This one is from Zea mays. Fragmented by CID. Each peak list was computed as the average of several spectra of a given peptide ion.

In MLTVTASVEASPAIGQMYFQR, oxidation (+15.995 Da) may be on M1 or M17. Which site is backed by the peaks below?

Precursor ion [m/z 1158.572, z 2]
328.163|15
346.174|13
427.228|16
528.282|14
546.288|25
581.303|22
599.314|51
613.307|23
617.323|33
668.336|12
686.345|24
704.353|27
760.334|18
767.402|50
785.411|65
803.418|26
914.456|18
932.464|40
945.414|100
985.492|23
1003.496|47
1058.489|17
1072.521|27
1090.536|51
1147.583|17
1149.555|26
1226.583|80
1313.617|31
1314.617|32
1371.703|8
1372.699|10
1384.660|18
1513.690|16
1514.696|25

On the basis of y7 at 945.414, b11 at 1090.536 and y10 at 1226.583, the site that fits is M17, not M1. Position of the modification: M17. Written out: MLTVTASVEASPAIGQM[+15.9949]YFQR.

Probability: 99%
Peak annotations: 945.41 y7, 1226.58 y10, 785.41 b8-H2O, 599.31 b6-H2O, 1090.54 b11, 1003.50 b10, 932.46 b9, 617.32 b6, 1314.62 y11 13C, 1313.62 y11, 1072.52 b11-H2O, 704.35 b7, 1149.56 p-H2O++, 803.42 b8, 1514.70 y13 13C, 546.29 b5, 686.35 b7-H2O, 985.49 b10-H2O, 613.31 y4, 914.46 b9-H2O, 760.33 y5, 1384.66 y12, 1058.49 y8, 427.23 b4-H2O, 1513.69 y13, 328.16 b3-H2O, 528.28 b5-H2O, 346.17 b3, 1372.70 b14 13C, 1371.70 b14